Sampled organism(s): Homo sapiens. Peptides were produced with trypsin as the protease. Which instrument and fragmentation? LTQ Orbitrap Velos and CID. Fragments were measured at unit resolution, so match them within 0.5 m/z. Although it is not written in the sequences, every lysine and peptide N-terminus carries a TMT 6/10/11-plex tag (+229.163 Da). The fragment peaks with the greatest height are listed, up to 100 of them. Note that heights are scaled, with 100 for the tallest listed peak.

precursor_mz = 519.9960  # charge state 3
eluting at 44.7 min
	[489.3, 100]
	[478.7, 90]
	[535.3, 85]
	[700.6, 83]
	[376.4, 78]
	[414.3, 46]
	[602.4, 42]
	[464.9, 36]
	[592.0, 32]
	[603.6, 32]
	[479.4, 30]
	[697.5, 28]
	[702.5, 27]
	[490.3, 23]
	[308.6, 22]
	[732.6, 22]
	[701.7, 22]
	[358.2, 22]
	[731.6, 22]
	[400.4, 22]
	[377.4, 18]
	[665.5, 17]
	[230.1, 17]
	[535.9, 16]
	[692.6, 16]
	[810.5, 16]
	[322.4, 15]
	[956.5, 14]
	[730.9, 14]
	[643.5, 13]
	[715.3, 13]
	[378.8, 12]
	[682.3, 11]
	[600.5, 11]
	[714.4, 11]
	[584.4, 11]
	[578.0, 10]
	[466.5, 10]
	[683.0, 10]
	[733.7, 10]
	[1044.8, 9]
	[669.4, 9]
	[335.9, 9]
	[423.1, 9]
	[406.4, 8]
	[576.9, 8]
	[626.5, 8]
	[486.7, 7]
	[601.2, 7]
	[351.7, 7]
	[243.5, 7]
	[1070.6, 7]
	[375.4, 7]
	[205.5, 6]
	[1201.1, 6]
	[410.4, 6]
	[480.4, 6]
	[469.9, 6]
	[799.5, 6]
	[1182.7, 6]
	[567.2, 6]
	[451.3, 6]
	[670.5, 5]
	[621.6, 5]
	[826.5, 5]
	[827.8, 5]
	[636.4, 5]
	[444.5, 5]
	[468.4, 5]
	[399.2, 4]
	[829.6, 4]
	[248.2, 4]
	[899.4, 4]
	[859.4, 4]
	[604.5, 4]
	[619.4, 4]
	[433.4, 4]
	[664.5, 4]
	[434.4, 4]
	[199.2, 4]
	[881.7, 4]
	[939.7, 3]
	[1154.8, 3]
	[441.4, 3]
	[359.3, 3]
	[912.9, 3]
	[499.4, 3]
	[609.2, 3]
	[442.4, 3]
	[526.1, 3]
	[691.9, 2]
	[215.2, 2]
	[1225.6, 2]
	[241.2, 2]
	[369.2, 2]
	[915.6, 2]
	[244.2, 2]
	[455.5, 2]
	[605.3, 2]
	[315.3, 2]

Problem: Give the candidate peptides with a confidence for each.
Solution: EQLRAEILK (99%)

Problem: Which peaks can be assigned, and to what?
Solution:
* 376.4 = y1
* 489.3 = y2
* 602.4 = y3
* 731.6 = y4
* 378.8 = b4²⁺
* 414.3 = b5²⁺
* 956.5 = b6
* 478.7 = b6²⁺
* 535.3 = b7²⁺
* 1182.7 = b8
* 592.0 = b8²⁺
* 600.5 = y8²⁺ or b3
* 377.4 = y1 isotope
* 490.3 = y2 isotope